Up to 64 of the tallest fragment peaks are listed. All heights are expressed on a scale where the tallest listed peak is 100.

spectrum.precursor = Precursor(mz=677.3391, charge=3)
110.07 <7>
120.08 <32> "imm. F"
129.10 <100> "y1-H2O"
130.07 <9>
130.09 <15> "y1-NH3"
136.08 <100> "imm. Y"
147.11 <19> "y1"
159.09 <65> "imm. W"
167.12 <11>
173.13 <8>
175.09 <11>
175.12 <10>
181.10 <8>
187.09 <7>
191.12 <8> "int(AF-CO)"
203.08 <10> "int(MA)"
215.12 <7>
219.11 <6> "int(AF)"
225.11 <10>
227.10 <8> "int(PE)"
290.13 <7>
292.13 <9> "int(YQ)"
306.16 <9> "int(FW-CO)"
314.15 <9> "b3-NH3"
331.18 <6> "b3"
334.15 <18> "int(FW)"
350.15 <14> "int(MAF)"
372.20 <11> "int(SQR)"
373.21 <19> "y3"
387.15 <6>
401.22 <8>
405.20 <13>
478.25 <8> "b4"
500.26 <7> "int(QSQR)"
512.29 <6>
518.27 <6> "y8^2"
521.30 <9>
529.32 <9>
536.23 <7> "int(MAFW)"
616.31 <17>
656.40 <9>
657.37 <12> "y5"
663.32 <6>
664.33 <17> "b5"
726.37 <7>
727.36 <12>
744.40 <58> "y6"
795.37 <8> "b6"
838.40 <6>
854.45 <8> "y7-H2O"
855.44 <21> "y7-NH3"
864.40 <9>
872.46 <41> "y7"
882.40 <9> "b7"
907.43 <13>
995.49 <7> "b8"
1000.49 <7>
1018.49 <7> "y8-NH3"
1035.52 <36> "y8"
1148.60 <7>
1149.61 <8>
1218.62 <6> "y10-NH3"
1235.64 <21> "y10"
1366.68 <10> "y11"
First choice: KMAFWMSLYQSQRPEK - 99%
Modifications: none; Elemental formula: C92H140N24O24S2; Bond coverage: 11 of 15; Observed mass: 2028.995 Da

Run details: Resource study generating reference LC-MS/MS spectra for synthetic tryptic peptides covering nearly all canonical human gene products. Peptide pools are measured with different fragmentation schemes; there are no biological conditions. Experimental condition: run type: standard. For these spectra the fragmentation method was HCD. These are synthetic peptides, not a digest.